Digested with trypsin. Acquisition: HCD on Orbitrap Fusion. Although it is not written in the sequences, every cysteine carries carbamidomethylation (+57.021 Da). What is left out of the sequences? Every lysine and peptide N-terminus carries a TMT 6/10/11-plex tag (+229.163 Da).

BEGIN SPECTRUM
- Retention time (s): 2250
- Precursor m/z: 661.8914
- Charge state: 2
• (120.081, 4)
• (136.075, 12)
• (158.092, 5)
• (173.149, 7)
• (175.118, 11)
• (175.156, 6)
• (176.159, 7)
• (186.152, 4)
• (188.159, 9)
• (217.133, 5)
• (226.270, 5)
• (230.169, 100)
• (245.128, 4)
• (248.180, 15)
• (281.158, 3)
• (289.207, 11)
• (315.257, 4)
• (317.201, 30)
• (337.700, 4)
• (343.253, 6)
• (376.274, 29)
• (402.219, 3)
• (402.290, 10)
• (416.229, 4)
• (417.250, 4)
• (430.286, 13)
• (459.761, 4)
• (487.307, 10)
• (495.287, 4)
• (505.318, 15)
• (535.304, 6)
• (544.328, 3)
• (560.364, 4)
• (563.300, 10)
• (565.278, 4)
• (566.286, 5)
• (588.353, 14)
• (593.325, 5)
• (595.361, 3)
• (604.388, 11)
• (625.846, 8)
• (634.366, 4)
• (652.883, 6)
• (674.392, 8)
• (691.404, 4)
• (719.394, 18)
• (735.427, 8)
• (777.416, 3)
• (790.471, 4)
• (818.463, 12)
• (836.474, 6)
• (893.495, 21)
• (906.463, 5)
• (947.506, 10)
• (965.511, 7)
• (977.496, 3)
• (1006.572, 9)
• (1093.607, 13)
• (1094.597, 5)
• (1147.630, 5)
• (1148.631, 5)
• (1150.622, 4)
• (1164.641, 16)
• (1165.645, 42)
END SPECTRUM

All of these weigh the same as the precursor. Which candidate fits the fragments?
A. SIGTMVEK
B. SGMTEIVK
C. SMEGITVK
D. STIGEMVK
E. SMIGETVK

Chosen: A (SIGTMVEK).

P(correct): 0.99
Peak assignments: y1 376.274 | y2 505.318 | y3 604.388 | y4 735.427 | y5 836.474 | y6 893.495 | y7 1006.572 | b1 317.201 | b2 430.286 | b3 487.307 | b4 588.353 | b5 719.394 | b6 818.463 | b7 947.506 | a1 289.207 | a2 402.290 | a5 691.404 | a6 790.471 | prec-H2O^2 652.883 | intact tag 230.169